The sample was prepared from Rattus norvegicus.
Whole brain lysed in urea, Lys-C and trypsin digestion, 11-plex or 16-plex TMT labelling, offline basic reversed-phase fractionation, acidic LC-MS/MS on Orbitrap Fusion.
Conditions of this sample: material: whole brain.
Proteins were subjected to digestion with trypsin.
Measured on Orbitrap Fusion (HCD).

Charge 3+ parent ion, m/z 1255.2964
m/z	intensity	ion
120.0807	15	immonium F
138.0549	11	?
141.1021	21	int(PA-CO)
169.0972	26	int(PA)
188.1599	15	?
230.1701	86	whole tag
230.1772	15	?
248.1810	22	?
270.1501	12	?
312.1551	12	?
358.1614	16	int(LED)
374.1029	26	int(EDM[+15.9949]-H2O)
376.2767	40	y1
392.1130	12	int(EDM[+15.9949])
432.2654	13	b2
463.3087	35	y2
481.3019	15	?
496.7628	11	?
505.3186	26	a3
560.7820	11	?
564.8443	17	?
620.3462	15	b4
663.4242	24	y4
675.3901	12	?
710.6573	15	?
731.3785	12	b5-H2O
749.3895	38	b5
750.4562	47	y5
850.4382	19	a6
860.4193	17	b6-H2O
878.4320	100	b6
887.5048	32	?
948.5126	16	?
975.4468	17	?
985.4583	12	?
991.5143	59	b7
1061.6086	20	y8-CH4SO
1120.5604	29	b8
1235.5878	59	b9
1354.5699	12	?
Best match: [+229.1629]-TTTSEELEDM[+15.9949]LESGNPAIFASGIIM[+15.9949]DSSISK[+229.1629]
ID confidence: 90%
Runners-up: none
Modifications: a TMT 6/10/11-plex tag on the N-terminus, oxidation on M10, oxidation on M25 and a TMT 6/10/11-plex tag on K31 | Chemical formula: C154[13C]8H265N35[15N]2O60S2 | Calculated mass: 3762.8473 Da | Intensity explained: 75% | Backbone bonds with an ion: 11 of 30 | Organism: Rattus norvegicus | Measured neutral mass: 3762.867 Da | Order not shown by the fragments: T1-T2, T3-S4, M10-D26, S28-I29